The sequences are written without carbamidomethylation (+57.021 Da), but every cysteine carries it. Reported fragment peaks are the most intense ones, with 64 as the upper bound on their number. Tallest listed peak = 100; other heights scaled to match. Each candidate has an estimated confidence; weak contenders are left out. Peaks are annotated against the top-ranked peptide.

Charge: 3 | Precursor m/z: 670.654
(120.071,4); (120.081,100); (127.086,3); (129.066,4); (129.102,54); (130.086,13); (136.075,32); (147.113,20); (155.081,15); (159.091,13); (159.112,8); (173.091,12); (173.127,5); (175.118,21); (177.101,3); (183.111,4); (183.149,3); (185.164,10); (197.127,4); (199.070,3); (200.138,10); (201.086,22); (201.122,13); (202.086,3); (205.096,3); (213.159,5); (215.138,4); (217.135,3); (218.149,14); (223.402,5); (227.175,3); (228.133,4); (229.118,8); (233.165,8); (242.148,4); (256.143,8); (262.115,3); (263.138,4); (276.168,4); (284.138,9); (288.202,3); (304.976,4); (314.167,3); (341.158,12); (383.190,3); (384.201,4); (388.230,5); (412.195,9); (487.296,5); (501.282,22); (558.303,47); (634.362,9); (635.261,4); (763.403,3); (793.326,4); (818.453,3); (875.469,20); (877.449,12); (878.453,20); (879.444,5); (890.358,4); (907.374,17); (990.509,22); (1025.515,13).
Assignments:
m/z 147.113: y1 +K
m/z 218.149: y2 +A
m/z 501.282: y4 +PW
m/z 558.303: y5 +G
m/z 818.453: y7 +FL
m/z 875.469: y8 +G
m/z 990.509: y9 +D
m/z 276.168: b2 +FK
m/z 635.261: b5 +EN[+0.9840]D
m/z 793.326: b7 +AS
m/z 907.374: b8 +N
m/z 129.102: y1-H2O
m/z 130.086: y1-NH3
m/z 200.138: y2-H2O
m/z 201.122: y2-NH3
m/z 890.358: b8-NH3
m/z 127.086: internal-GP-CO
m/z 155.081: internal-GP
m/z 177.101: internal-GF-CO
m/z 205.096: internal-GF
m/z 228.133: internal-NI
m/z 229.118: internal-ID
m/z 256.143: internal-PW-CO
m/z 284.138: internal-PW
m/z 341.158: internal-GPW
m/z 412.195: internal-GPWA
m/z 120.081: imm F
m/z 159.091: imm W
Candidate sequences: {"FKEN[+0.9840]DASNIDGFLGPWAK": 0.95}
Molecular formula: C92H132N22O29; Cleavages seen: 11 of 17; From protein: Pre-mRNA-processing factor 17 (Cdc40, Q9DC48); Protein positions: 181-198; Species: Mus musculus; Order not shown by the fragments: F1-K2, E3-D5, A6-S7, F12-L13, P15-W16

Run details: The sample was obtained from Mus musculus. Experimental condition: material: male germ cells; fraction: fraction 2. The proteins were cleaved with trypsin. Peptides were fragmented with HCD and the spectra were recorded on Q Exactive HF.